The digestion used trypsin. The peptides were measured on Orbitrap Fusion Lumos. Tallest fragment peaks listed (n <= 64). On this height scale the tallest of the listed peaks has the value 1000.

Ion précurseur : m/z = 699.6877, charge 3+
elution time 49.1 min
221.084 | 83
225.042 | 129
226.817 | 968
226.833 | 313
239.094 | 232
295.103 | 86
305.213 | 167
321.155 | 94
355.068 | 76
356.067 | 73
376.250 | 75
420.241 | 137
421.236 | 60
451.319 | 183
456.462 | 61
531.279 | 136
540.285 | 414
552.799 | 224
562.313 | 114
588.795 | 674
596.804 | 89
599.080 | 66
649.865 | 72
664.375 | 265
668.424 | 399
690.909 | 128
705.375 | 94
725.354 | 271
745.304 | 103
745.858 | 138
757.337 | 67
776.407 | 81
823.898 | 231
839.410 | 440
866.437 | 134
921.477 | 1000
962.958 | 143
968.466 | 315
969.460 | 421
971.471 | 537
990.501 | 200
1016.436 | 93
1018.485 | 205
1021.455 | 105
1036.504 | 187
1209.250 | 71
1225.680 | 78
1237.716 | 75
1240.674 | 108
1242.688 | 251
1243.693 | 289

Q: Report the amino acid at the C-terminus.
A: That is arginine (R).

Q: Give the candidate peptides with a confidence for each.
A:
1. (tmtpro)-DVEGAERN(deam)GAEGVGLYR (confidence 99%)

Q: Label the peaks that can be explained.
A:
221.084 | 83 unassigned
225.042 | 129 unassigned
226.817 | 968 unassigned
226.833 | 313 unassigned
239.094 | 232 unassigned
295.103 | 86 unassigned
305.213 | 167 intact tag
321.155 | 94 y2-NH3
355.068 | 76 unassigned
356.067 | 73 unassigned
376.250 | 75 unassigned
420.241 | 137 b1
421.236 | 60 unassigned
451.319 | 183 unassigned
456.462 | 61 unassigned
531.279 | 136 b7(2+)
540.285 | 414 unassigned
552.799 | 224 unassigned
562.313 | 114 unassigned
588.795 | 674 b8(2+)
596.804 | 89 y11(2+)
599.080 | 66 unassigned
649.865 | 72 unassigned
664.375 | 265 y6
668.424 | 399 unassigned
690.909 | 128 unassigned
705.375 | 94 b4
725.354 | 271 y14(2+)
745.304 | 103 unassigned
745.858 | 138 b12(2+)
757.337 | 67 unassigned
776.407 | 81 b5
823.898 | 231 b14(2+)
839.410 | 440 y16(2+)
866.437 | 134 unassigned
921.477 | 1000 y9
962.958 | 143 unassigned
968.466 | 315 unassigned
969.460 | 421 unassigned
971.471 | 537 unassigned
990.501 | 200 unassigned
1016.436 | 93 unassigned
1018.485 | 205 y10-H2O
1021.455 | 105 unassigned
1036.504 | 187 y10
1209.250 | 71 unassigned
1225.680 | 78 unassigned
1237.716 | 75 unassigned
1240.674 | 108 unassigned
1242.688 | 251 unassigned
1243.693 | 289 unassigned

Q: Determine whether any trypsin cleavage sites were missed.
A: Missed cleavage count: 1; located after R7.

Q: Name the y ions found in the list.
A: y6, y9, y10, y11, y14 and y16.

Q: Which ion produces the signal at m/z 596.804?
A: mz=596.804; ion=y11(2+); description=the last 11 residues (RNGAEGVGLYR), charge 2+